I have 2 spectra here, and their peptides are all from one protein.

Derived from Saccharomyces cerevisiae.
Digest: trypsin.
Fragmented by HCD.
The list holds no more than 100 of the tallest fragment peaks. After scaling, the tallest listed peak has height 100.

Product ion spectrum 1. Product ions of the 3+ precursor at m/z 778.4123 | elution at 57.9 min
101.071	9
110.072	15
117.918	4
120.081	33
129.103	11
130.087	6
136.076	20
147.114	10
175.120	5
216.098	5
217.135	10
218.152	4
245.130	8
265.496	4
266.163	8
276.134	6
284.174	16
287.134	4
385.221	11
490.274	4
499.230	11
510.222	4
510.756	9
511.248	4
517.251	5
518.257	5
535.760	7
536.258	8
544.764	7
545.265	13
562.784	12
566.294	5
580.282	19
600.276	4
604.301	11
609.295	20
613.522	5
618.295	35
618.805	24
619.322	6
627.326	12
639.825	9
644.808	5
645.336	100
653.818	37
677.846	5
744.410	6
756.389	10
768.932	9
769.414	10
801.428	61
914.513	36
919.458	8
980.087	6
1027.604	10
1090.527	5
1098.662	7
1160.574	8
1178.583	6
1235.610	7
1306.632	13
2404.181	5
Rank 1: FPFQVHYTSQALLGVPYTHK 0.99
Peak annotations:
645.336 y5
801.428 y7
653.818 b11^2
914.513 y8
618.295 b10^2
120.081 F immonium
609.295 b10-H2O^2
136.076 Y immonium
284.174 y2
110.072 H immonium
545.265 b9-H2O^2
1306.632 b11
627.326 y5-H2O
499.230 int PYTH
129.103 y1-H2O
385.221 y3
217.135 a2
756.389 b6
147.114 y1
1027.604 y9
101.071 Q immonium
510.756 b8^2
245.130 b2
919.458 b7
266.163 y2-H2O
1235.610 b10
130.087 y1-NH3
276.134 int FQ
744.410 y6
619.322 b5
644.808 b11-H2O^2
216.098 int SQ

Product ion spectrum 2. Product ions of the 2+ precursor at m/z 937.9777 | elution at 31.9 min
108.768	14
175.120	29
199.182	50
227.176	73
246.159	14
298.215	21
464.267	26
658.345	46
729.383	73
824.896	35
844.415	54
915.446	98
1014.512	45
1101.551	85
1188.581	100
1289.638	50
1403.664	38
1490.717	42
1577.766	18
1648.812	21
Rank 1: LLASSNTSSVADAGHAFAR 0.99
Peak annotations:
1188.581 y12
915.446 y9
1101.551 y11
227.176 b2
729.383 y7
844.415 y8
1289.638 y13
199.182 a2
658.345 y6
1014.512 y10
1490.717 y15
1403.664 y14
824.896 y17^2
175.120 y1
464.267 y4
298.215 b3
1648.812 y17
1577.766 y16
246.159 y2

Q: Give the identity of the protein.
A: Presequence protease, mitochondrial (CYM1, P32898).

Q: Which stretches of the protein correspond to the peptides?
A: LLASSNTSSVADAGHAFAR (676-694), FPFQVHYTSQALLGVPYTHK (809-828).

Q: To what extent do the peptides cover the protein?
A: They cover 39 of 989 residues (4%).